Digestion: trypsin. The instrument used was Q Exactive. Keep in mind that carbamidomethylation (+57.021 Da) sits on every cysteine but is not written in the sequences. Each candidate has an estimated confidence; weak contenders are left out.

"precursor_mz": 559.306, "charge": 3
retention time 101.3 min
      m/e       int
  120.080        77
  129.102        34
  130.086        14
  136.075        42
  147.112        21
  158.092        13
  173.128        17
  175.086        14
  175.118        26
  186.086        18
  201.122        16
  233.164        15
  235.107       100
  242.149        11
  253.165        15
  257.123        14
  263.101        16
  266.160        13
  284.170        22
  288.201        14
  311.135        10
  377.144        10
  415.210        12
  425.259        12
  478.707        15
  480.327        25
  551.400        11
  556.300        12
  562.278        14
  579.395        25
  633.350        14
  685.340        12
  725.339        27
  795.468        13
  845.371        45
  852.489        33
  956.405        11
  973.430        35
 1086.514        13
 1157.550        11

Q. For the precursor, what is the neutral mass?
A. 1674.896 Da, found by subtracting 1.00728 from the m/z and multiplying the difference by 3.

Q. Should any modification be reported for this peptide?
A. No.

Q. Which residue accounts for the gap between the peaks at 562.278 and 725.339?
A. Spacing 163.061 -> tyrosine (Y), residue mass 163.063.

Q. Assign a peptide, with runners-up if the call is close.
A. LRPLVTDGVYFMHK
Confidence: 99%

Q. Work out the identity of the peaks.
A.
120.080: Imm-F
129.102: y1-18
130.086: y1-17
136.075: Imm-Y
147.112: y1
173.128: int VT-28
175.118: b3-18^2
201.122: int VT
253.165: b2-17
266.160: y2-18
284.170: y2
311.135: int YF
415.210: y3
480.327: b4
551.400: a5
562.278: y4
579.395: b5
725.339: y5
795.468: b7
852.489: b8